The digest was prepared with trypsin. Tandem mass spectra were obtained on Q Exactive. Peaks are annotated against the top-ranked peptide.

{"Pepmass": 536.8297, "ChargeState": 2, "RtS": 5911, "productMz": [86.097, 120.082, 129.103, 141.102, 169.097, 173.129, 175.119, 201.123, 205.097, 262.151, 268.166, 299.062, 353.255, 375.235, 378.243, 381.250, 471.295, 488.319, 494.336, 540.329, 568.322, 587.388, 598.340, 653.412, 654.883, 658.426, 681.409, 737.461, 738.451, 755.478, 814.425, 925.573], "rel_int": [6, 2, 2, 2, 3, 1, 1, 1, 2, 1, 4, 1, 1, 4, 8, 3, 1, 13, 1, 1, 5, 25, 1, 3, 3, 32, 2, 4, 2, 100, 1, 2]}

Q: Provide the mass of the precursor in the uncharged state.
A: The expression (m/z − 1.00728) × 2 evaluates to 1071.645 Da.

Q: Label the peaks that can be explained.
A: 86.10 imm(L/I); 120.08 imm(F); 141.10 internal PA-CO; 169.10 internal PA; 173.13 internal LS-CO; 175.12 y1; 201.12 internal LS; 205.10 b2; 262.15 y2; 268.17 internal GIP; 375.24 y3; 378.24 y7++; 381.25 internal IPAV; 471.30 y4-NH3; 488.32 y4; 494.34 internal PAVLL; 587.39 y5; 658.43 y6; 737.46 y7-H2O; 738.45 y7-NH3; 755.48 y7

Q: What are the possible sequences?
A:
1. FGIPAVLLSR	near certain, 99%